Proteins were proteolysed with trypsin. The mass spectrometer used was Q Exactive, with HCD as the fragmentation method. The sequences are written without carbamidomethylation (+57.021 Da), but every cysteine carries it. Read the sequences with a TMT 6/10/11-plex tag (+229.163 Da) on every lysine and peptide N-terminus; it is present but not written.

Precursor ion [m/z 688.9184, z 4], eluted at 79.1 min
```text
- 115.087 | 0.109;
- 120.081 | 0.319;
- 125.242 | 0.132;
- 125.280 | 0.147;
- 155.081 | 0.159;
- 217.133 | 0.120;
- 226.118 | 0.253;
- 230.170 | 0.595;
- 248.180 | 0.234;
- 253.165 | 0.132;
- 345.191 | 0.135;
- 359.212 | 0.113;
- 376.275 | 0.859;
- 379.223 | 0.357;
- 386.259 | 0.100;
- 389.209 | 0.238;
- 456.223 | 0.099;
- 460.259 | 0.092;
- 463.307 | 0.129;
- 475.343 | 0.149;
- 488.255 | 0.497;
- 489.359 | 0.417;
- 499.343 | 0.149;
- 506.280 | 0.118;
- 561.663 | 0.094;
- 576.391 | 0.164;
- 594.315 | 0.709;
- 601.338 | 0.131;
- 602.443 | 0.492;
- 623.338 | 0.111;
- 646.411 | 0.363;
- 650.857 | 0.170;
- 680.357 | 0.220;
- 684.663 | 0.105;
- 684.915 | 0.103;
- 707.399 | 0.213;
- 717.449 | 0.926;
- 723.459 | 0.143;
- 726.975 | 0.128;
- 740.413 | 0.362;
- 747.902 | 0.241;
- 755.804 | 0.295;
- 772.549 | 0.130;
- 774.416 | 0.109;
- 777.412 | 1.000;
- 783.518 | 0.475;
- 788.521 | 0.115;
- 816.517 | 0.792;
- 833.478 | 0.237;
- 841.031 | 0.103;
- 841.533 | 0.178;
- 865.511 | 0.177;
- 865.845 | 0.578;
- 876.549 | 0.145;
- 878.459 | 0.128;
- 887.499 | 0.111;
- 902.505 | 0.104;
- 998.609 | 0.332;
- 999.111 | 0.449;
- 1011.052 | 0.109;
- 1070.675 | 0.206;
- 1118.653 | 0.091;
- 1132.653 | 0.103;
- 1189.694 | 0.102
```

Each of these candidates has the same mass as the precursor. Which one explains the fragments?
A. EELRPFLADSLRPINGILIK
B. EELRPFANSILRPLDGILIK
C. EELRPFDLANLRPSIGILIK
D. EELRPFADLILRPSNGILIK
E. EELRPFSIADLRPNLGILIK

D (EELRPFADLILRPSNGILIK).

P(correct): 99%
Labelled peaks: 120.081 (Imm-F) | 230.170 (whole tag) | 359.212 (b(1)) | 376.275 (y(1)) | 379.223 (b(4) 2+) | 460.259 (a(2)) | 488.255 (b(2)) | 489.359 (y(2)) | 561.663 (b(12) 3+) | 594.315 (b(8) 2+) | 601.338 (b(3)) | 602.443 (y(3)) | 650.857 (b(9) 2+) | 684.663 (precursor-NH3 4+) | 684.915 (precursor-NH3 4+ 13C) | 707.399 (b(10) 2+) | 726.975 (y(11) 2+) | 740.413 (b(4)-NH3) | 755.804 (y(18) 3+) | 772.549 (y(5)) | 783.518 (y(12) 2+) | 833.478 (b(12)-NH3 2+) | 841.031 (y(13) 2+) | 841.533 (y(13) 2+ 13C) | 876.549 (y(14) 2+) | 998.609 (y(16) 2+) | 999.111 (y(16) 2+ 13C) | 1011.052 (b(16)-NH3 2+) | 1070.675 (y(8)) | 1132.653 (b(18) 2+)
Looks chimeric with: GVLFAVPGAFTPGCSK, 3+, precursor 689.39. Ions: 386.259 (b(2)) | 463.307 (y(2)) | 499.343 (b(3)) | 623.338 (y(3)) | 646.411 (b(4)) | 680.357 (y(4)) | 717.449 (b(5)) | 777.412 (y(5)) | 816.517 (b(6)) | 878.459 (y(6))